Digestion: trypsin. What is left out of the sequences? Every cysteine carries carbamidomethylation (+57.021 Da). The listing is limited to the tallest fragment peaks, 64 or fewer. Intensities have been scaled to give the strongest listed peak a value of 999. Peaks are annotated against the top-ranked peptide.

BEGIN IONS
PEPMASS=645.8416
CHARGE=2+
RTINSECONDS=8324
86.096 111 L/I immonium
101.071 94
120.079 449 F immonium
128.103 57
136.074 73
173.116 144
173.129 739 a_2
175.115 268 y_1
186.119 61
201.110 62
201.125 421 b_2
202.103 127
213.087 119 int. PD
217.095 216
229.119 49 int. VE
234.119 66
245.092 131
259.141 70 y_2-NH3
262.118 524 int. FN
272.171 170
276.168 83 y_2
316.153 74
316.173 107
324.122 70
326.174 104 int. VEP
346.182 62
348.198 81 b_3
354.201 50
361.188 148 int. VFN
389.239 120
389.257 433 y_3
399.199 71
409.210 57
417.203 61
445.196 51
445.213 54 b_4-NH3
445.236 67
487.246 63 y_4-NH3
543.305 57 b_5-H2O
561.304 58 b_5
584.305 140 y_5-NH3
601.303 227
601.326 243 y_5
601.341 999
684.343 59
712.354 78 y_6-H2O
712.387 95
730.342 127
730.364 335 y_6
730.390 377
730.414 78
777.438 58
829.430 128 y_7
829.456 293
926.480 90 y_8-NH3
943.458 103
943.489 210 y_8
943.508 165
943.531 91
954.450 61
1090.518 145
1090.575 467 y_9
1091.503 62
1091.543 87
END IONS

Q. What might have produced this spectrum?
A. TVFNVEPDLTR (99%)

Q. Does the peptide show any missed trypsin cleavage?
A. Count: 0.

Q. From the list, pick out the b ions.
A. b2, b3 and b5.

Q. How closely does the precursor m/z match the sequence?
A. The theoretical m/z is 645.8381, which gives an error of +5.5 ppm.

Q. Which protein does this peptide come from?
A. Cytosolic non-specific dipeptidase (cndp2.L, Q6DJK5), residues 403 to 413 (shared; other genes: 3).